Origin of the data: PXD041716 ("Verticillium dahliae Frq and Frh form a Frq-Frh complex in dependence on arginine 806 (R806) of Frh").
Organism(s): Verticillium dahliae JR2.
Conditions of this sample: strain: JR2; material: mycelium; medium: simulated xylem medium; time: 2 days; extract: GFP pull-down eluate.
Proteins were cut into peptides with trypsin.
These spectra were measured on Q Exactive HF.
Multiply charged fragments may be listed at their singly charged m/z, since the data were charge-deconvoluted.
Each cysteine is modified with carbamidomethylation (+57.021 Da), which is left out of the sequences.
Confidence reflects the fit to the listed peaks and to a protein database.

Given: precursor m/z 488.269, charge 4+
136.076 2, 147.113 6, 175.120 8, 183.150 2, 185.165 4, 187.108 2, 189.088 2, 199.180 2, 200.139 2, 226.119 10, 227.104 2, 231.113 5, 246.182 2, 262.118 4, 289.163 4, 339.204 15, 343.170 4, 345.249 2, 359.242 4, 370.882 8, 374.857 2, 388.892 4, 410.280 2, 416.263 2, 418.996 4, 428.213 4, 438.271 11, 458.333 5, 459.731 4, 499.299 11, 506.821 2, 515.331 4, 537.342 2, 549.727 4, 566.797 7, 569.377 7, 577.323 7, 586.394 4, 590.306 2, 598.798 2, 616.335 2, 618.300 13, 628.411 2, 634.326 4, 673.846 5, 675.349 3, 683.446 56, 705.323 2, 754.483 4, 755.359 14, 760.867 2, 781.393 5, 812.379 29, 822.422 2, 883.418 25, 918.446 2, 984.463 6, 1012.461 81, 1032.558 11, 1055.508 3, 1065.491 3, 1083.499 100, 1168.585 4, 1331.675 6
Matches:
1. RADAGFHGAEAIAPQLVVK | 0.99
Chemical formula: C87H140N26O25
Calculated monoisotopic mass: 1949.0483 Da
Cleavages seen: 14 of 18
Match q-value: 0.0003
Fragment assignments:
| m/z | ion |
|---|---|
| 147.113 | y1 |
| 226.119 | int. PQ |
| 246.182 | y2 |
| 339.204 | int. PQL |
| 343.170 | b3 |
| 345.249 | y3 |
| 438.271 | int. PQLV |
| 458.333 | y4 |
| 537.342 | int. PQLVV |
| 586.394 | y5 |
| 590.306 | a6 |
| 598.798 | b12^2 |
| 618.300 | b6 |
| 683.446 | y6 |
| 754.483 | y7 |
| 755.359 | b7 |
| 812.379 | b8 |
| 883.418 | b9 |
| 984.463 | a10 |
| 1012.461 | b10 |
| 1055.508 | a11 |
| 1065.491 | b11-H2O |
| 1083.499 | b11 |